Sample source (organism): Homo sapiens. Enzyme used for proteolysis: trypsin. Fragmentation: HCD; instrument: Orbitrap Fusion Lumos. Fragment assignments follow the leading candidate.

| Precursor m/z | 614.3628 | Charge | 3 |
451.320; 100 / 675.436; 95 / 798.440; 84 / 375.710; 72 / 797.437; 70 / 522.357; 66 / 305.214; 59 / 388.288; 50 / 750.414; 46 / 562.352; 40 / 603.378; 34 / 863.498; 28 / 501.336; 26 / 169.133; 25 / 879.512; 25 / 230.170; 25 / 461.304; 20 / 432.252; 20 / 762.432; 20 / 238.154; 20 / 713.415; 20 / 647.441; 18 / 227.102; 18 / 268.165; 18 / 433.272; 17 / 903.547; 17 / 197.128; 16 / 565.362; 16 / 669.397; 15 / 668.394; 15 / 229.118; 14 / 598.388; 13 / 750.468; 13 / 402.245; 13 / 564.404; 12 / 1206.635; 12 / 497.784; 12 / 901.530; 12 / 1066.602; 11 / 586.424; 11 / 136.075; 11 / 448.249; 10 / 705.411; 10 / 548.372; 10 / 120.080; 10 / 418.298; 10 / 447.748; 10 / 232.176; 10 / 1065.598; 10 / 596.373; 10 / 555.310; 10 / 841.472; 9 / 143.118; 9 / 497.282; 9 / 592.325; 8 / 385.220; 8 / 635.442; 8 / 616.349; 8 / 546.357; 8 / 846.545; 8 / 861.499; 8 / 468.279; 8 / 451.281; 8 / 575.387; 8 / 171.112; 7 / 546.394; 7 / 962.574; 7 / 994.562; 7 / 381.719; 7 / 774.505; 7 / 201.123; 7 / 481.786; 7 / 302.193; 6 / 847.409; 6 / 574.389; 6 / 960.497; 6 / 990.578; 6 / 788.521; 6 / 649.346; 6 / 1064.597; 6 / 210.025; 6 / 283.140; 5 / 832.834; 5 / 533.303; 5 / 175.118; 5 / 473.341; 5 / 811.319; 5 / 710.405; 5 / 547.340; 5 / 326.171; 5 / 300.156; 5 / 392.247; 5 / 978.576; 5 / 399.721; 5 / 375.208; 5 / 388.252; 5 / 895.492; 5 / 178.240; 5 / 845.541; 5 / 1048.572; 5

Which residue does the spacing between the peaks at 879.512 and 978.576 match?
The peaks are 99.064 apart, matching valine (V) with residue mass 99.068.

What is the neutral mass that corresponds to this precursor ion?
Result 1840.067 Da; calc: (m/z − 1.00728) × 3.

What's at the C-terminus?
Residue: lysine (K).

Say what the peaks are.
mz,ion
451.320,y1
522.357,y2
635.442,y3
750.468,y4
879.512,y5
978.576,y6
418.298,b1
603.378,b3
750.414,b4
863.498,b5
962.574,b6
1206.635,b8
861.499,y5-H2O
575.387,a3
300.156,int DIA
305.214,intact tag

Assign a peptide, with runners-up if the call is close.
1) (+304.21)-LGQM(+15.99)LVEDIAK(+304.21) (confident)

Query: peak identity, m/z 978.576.
Peak at m/z 978.576, assigned y6: the last 6 residues (VEDIAK), charge 1+.

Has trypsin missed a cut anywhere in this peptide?
None present.

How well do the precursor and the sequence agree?
Computed m/z 614.3614, giving +2.2 ppm error.

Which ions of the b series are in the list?
b1, b3, b4, b5, b6 and b8.